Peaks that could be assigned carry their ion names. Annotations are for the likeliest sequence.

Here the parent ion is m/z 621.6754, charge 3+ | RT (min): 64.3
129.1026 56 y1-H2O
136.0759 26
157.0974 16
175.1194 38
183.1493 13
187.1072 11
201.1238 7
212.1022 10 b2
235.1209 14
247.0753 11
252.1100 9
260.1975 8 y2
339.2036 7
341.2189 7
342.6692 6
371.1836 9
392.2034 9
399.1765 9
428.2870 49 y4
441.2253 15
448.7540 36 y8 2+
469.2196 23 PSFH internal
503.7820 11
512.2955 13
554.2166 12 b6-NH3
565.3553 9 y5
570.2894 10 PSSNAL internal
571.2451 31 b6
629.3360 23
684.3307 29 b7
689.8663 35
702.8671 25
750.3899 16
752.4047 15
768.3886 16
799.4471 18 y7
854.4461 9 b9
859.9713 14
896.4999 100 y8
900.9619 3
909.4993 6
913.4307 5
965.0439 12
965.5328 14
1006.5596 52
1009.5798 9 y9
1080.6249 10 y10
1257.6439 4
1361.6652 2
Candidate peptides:
#1 NPSSNALVALPSFHPALK (99%)
Mods: none
Molecular formula: C85H135N23O24
Precursor error: -0.4 ppm
Protein: Zinc finger protein 280C (Znf280c, Q6P3Y5)

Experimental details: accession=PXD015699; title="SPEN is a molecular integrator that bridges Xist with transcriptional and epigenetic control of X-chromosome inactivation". Taxonomy: Mus musculus. Recorded for this sample: material: nuclear extract; extract: GFP-trap immunoprecipitate. Proteins were digested with trypsin. How were the spectra acquired? On Q Exactive HF-X, using HCD.